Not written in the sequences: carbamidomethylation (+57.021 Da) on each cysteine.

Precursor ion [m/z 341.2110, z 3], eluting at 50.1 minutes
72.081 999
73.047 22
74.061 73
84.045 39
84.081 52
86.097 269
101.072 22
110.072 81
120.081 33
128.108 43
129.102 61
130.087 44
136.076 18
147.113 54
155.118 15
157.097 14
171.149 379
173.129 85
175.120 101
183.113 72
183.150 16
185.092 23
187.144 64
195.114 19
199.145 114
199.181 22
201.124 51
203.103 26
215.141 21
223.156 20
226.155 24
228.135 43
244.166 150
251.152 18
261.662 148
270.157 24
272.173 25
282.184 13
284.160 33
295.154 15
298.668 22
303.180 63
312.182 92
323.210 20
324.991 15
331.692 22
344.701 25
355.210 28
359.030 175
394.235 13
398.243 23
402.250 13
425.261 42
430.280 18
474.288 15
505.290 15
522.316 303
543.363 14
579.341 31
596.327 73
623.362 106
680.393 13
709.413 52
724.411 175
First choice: VVVTTPLHR
Confidence: 0.99
Close rivals: none
Modifications: none; Elemental formula: C46H80N14O12; Calculated monoisotopic mass: 1020.6080 Da; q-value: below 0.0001; Protein's organism: Homo sapiens; Order not shown by the fragments: none
Marked peaks: V immonium 72.081; T immonium 74.061; L/I immonium 86.097; H immonium 110.072; a2 171.149; internal VT-CO 173.129; y1 175.120; internal VT-H2O 183.113; internal TT-H2O 185.092; b2 199.145; internal VT 201.124; internal TT 203.103; internal LH-CO 223.156; internal LH 251.152; y4 2+ 261.662; y2-NH3 295.154; y5-H2O 2+ 303.180; y2 312.182; y3 425.261; y4-NH3 505.290; y4 522.316; y5 623.362; y6 724.411

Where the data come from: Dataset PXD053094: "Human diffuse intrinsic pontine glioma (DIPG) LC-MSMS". The sample analysed here came from Homo sapiens. The sample: material: anti-Flag immunoprecipitate from whole-cell lysate; extract: Flag affinity pull-down, SDS-PAGE gel bands. The protease here was trypsin. The spectra come from Q Exactive HF, and fragmentation was by HCD.